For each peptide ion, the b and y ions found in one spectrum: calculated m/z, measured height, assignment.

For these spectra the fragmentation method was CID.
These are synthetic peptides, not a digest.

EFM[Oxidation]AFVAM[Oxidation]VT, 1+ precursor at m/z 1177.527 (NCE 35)
- 366.169[100] "y3"
- 424.154[200] "b3"
- 437.206[100] "y4"
- 495.191[200] "b4"
- 536.275[400] "y5"
- 642.259[600] "b5"
- 683.343[300] "y6"
- 741.328[1801] "b6"
- 754.380[200] "y7"
- 812.365[1500] "b7"
- 901.416[200] "y8"
- 959.400[3201] "b8"
- 1058.469[10000] "b9"

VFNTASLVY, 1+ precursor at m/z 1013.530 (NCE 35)
- 533.272[370] "b5"
- 620.304[247] "b6"
- 733.388[2222] "b7"
- 767.393[494] "y7"
- 832.456[10000] "b8"

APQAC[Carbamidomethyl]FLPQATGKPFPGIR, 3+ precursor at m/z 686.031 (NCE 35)
- 295.176[200] "y5^2"
- 297.156[700] "b3"
- 343.703[200] "y6^2"
- 368.193[700] "b4"
- 407.750[200] "y7^2"
- 436.261[300] "y8^2"
- 442.277[1600] "y4"
- 486.785[300] "y9^2"
- 522.303[500] "y10^2"
- 528.224[700] "b5"
- 586.333[400] "y11^2"
- 589.346[300] "y5"
- 634.859[7900] "y12^2"
- 675.292[400] "b6"
- 691.401[700] "y13^2"
- 734.374[200] "b14^2"
- 764.935[4600] "y14^2"
- 788.376[1500] "b7"
- 807.909[100] "b15^2"
- 814.493[200] "y7"
- 844.951[7300] "y15^2"
- 856.435[200] "b16^2"
- 871.515[900] "y8"
- 880.469[10000] "y16^2"
- 941.488[200] "b18^2"
- 944.499[4199] "y17^2"
- 972.562[600] "y9"
- 1013.487[200] "b9"
- 1043.600[400] "y10"
- 1084.524[300] "b10"
- 1185.572[300] "b11"
- 1242.594[200] "b12"
- 1268.711[200] "y12"

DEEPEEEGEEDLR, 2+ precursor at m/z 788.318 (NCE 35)
- 245.077[600] "b2"
- 288.203[800] "y2"
- 374.119[1300] "b3"
- 403.230[400] "y3"
- 532.273[800] "y4"
- 600.215[300] "b5"
- 601.762[10000] "y10^2"
- 661.315[300] "y5"
- 666.284[2300] "y11^2"
- 718.337[2700] "y6"
- 729.257[800] "b6"
- 730.805[600] "y12^2"
- 847.379[1600] "y7"
- 858.300[1400] "b7"
- 915.321[500] "b8"
- 976.422[1000] "y8"
- 1044.364[500] "b9"
- 1105.464[200] "y9"
- 1173.407[300] "b10"
- 1202.517[6299] "y10"
- 1288.434[400] "b11"
- 1331.560[300] "y11"
- 1401.518[200] "b12"

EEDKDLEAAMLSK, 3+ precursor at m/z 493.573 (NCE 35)
- 147.113[100] "y1"
- 234.145[1500] "y2"
- 239.638[500] "y4^2"
- 259.092[100] "b2"
- 275.157[700] "y5^2"
- 309.124[300] "b5^2"
- 310.675[3899] "y6^2"
- 347.229[2700] "y3"
- 375.197[1801] "y7^2"
- 430.188[600] "b7^2"
- 431.739[200] "y8^2"
- 465.706[500] "b8^2"
- 478.269[5498] "y4"
- 549.307[5898] "y5"
- 553.300[1000] "y10^2"
- 566.745[100] "b10^2"
- 610.813[1000] "y11^2"
- 620.344[10000] "y6"
- 623.287[200] "b11^2"
- 666.803[200] "b12^2"
- 675.334[100] "y12^2"
- 730.325[100] "b6"
- 749.386[2600] "y7"
- 859.368[200] "b7"

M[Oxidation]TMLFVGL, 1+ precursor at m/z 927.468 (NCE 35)
- 380.131[400] "b3"
- 435.260[100] "y4"
- 493.215[600] "b4"
- 548.344[300] "y5"
- 640.283[4099] "b5"
- 739.352[10000] "b6"
- 780.432[300] "y7"
- 796.373[2000] "b7"